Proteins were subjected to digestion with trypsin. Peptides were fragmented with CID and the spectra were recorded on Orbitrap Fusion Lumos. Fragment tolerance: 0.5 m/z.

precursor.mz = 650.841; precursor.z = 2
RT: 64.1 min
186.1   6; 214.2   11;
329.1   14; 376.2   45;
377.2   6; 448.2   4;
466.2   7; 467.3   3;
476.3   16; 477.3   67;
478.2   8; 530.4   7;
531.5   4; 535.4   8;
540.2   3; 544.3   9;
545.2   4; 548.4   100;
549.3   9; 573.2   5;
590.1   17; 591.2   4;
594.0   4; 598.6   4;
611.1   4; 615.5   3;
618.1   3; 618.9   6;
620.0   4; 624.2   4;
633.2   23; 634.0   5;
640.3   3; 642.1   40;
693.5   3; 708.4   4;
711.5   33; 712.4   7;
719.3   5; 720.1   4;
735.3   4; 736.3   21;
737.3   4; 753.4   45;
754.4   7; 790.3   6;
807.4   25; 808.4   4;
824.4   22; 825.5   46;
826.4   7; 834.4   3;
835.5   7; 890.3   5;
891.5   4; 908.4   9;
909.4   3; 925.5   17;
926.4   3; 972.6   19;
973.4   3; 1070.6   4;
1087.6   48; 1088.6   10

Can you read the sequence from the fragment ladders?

A precursor at m/z 650.841 with charge 2+ means a neutral mass of 1299.667 Da.

y ions: C-terminus first, starting mass water plus a proton (19.018):
y1 376.2: +357.2 = K(+229.16)
y2 477.3: +101.1 = T
y3 548.4: +71.1 = A
y4 711.5: +163.1 = Y
y5 825.5: +114.0 = N
y6 972.6: +147.1 = F
y7 1087.6: +115.0 = D
Step from the last y ion to MH+: 213.1 = a gap that may be G + R, or N + V (this step gives no order)

b series, reading in from the N-terminus, initial value a proton (1.007):
b2 214.2: +213.2 = a gap that may be G + R, or N + V (this step gives no order)
b3 329.1: +114.9 = D
b4 476.3: +147.2 = F
b6 753.4: +277.1 = a gap that may be N + Y (this step gives no order)
b7 824.4: +71.0 = A
b8 925.5: +101.1 = T
Step from the last b ion to MH+ less water: 357.2 = K(+229.16)

These steps get as far as (213.2 Da)DFNYATK(+229.16), leaving the gaps open.

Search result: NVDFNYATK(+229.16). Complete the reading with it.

Gap 213.2 -> NV (213.111)
Total: 1299.666 Da calculated, 1299.667 Da from the precursor.

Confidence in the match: confident
Assigned peaks:
  376.2 y1+
  477.3 y2+
  548.4 y3+
  711.5 y4+
  825.5 y5+
  972.6 y6+
  1087.6 y7+
  544.3 y7++
  594.0 y8++
  214.2 b2+
  329.1 b3+
  476.3 b4+
  753.4 b6+
  824.4 b7+
  925.5 b8+
  530.4 y3-H2O+
  693.5 y4-H2O+
  1070.6 y7-NH3+
  535.4 y7-H2O++
  573.2 b5-NH3+
  735.3 b6-H2O+
  736.3 b6-NH3+
  807.4 b7-NH3+
  908.4 b8-NH3+
  186.1 a2+
  642.1 parent-H2O++
  377.2 y1+ M+1
  478.2 y2+ M+1
  549.3 y3+ M+1
  712.4 y4+ M+1
  737.3 b6-NH3+ M+1
  754.4 b6+ M+1
  826.4 y5+ M+1
  909.4 b8-NH3+ M+1
  926.4 b8+ M+1
  973.4 y6+ M+1
  1088.6 y7+ M+1